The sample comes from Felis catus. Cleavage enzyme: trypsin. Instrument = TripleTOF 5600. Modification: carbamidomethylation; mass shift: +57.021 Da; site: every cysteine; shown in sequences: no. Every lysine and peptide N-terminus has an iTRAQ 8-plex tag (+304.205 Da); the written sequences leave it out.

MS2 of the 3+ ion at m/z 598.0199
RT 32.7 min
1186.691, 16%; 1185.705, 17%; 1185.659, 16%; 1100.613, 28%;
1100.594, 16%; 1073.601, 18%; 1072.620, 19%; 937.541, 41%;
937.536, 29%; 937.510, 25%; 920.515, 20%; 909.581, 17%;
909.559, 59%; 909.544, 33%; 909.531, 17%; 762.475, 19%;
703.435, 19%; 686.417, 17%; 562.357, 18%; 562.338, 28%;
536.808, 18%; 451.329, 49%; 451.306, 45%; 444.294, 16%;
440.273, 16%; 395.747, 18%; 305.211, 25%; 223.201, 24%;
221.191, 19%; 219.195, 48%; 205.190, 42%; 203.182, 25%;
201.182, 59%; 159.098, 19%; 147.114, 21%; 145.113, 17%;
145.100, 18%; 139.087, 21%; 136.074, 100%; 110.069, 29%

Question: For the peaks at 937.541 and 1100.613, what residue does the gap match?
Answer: The step is 163.072; tyrosine (Y) has residue mass 163.063 and matches it.

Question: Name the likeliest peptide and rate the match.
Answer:
- RLESFYLQK (prob. 95%)

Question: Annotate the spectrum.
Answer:
Imm-Y	136.074
intact tag	305.211
b4++	395.747
y6-NH3++	536.808
y2-NH3+	562.357
b3-NH3+	686.417
b3+	703.435
a5+	909.544
b5-NH3+	920.515
b5+	937.541
b6+	1100.613